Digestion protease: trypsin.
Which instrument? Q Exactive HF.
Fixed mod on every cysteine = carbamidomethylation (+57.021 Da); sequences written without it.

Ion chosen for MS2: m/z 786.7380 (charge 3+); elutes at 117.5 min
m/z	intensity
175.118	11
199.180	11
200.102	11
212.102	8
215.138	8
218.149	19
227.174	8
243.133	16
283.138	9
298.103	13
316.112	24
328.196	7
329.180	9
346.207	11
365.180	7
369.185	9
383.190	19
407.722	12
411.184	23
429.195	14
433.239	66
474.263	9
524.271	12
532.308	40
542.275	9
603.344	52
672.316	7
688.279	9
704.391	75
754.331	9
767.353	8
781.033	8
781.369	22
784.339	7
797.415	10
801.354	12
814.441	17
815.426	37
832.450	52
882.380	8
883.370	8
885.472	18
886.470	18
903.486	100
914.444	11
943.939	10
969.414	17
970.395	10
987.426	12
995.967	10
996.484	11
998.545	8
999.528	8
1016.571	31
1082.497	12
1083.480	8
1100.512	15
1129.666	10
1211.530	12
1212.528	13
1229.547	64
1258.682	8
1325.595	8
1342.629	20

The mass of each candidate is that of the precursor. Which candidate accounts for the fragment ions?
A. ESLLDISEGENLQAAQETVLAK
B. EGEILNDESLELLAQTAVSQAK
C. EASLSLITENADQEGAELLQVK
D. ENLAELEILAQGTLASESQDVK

B = EGEILNDESLELLAQTAVSQAK. Matching the b and y ions to the spectrum gives 1 for A, 18 for B, 0 for C and 0 for D.

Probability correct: 99%
Assignments: 199.180 is int. IL-CO; 200.102 is int. AQ; 215.138 is int. EI-CO; 218.149 is y2; 227.174 is int. IL; 243.133 is int. EI; 298.103 is b3-H2O; 316.112 is b3; 328.196 is y3-H2O; 329.180 is y3-NH3; 346.207 is y3; 407.722 is y8-H2O^2; 411.184 is b4-H2O; 429.195 is b4; 433.239 is y4; 524.271 is b5-H2O; 532.308 is y5; 542.275 is b5; 603.344 is y6; 704.391 is y7; 754.331 is b7-NH3; 814.441 is y8-H2O; 815.426 is y8-NH3; 832.450 is y8; 882.380 is b8-H2O; 883.370 is b8-NH3; 885.472 is y9-H2O; 886.470 is y9-NH3; 903.486 is y9; 969.414 is b9-H2O; 970.395 is b9-NH3; 987.426 is b9; 1016.571 is y10; 1082.497 is b10-H2O; 1083.480 is b10-NH3; 1100.512 is b10; 1129.666 is y11; 1211.530 is b11-H2O; 1212.528 is b11-NH3; 1229.547 is b11; 1258.682 is y12; 1325.595 is b12-NH3; 1342.629 is b12